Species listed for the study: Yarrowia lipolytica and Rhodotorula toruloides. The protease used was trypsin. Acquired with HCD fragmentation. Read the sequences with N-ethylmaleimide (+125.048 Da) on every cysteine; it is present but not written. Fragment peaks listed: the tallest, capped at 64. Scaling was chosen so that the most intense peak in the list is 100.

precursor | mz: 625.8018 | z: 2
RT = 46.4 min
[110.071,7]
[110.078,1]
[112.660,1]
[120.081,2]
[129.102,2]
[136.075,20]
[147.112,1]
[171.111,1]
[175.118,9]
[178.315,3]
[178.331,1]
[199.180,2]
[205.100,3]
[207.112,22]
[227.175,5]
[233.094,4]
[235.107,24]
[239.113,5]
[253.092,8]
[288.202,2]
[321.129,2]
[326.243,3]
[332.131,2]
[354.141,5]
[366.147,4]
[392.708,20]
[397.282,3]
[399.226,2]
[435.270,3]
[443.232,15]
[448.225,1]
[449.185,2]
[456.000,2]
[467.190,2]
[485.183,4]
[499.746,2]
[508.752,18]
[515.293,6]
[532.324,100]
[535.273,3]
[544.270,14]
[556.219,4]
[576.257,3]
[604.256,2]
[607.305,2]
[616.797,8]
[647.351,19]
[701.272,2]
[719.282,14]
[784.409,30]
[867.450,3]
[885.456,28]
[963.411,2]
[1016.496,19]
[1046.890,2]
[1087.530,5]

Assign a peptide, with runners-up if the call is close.
YAMTHDPFLR [high]

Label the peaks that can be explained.
532.32 y4 | 784.41 y6 | 885.46 y7 | 235.11 b2 | 207.11 a2 | 136.08 imm(Y) | 392.71 y6++ | 1016.50 y8 | 647.35 y5 | 508.75 y8++ | 443.23 y7++ | 719.28 b6 | 544.27 y9++ | 175.12 y1 | 253.09 HD internal | 616.80 prec-H2O++ | 110.07 imm(H) | 515.29 y4-NH3 | 1087.53 y9 | 239.11 TH internal | 354.14 THD internal | 366.15 b3 | 485.18 MTHD internal | 233.09 MT internal | 576.26 a5 | 867.45 y7-H2O | 205.10 MT-CO internal | 435.27 y3 | 499.75 y8-H2O++ | 120.08 imm(F) | 449.19 b4-H2O | 467.19 b4 | 604.26 b5 | 288.20 y2 | 701.27 b6-H2O

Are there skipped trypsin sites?
Zero.

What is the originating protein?
Small ribosomal subunit protein bS18m (FGENESH: predicted gene_2.354, A0A0K3C6N7, Rhodotorula toruloides), residues 123 to 132.